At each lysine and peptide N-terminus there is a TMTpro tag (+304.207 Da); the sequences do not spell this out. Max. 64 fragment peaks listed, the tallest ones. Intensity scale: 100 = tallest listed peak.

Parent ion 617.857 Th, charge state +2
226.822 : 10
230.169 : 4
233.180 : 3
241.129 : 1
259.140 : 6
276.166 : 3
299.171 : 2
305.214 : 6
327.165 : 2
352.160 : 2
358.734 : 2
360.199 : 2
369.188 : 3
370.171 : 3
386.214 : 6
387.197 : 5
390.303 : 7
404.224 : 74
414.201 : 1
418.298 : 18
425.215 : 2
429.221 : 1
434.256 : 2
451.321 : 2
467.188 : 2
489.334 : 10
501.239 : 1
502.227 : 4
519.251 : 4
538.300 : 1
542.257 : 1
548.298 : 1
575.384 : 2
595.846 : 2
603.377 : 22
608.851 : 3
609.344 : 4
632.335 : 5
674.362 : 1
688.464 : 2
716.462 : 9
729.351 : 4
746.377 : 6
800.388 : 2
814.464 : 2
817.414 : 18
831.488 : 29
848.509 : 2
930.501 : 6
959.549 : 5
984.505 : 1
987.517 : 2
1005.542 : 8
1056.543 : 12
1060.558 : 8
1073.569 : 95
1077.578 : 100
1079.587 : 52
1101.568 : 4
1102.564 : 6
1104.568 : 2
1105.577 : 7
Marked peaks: y2 +TR = 276.166, y3 +Q = 404.224, y4 +D = 519.251, y5 +L = 632.335, y6 +N = 746.377, y7 +A = 817.414, b1 +L = 418.298, b2 +A = 489.334, b3 +N = 603.377, b4 +L = 716.462, b5 +D = 831.488, b6 +Q = 959.549, y2-NH3 = 259.140, y3-H2O = 386.214, y3-NH3 = 387.197, y4-H2O = 501.239, y4-NH3 = 502.227, y6-NH3 = 729.351, y7-NH3 = 800.388, b5-NH3 = 814.464, a1 = 390.303, a3 = 575.384, a4 = 688.464, precursor-H2O^2+ = 608.851, precursor-NH3^2+ = 609.344, int(ANL) = 299.171, intact tag = 305.214
Peptide call: LANLDQTR - 0.99
Matched intensity: 42%; From protein: ATP synthase subunit b (atpF, Q6MGM3); Protein's organism: Bdellovibrio bacteriovorus; Residues whose order the peaks leave open: T7-R8

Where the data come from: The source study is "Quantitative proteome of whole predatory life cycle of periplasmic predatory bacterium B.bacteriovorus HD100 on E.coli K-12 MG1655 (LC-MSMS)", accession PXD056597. Origin (species): Bdellovibrio bacteriovorus HD100. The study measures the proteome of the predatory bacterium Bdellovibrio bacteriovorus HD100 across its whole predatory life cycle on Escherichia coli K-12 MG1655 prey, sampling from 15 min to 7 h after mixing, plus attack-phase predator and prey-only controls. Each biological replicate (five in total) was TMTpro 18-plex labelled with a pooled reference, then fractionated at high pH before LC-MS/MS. The sample: strain: HD100 and K-12 MG1655; material: cell pellet; genotype: wild type; medium: Ca/HEPES buffer. Protease used: trypsin. For these measurements the instrument was Orbitrap Fusion Lumos.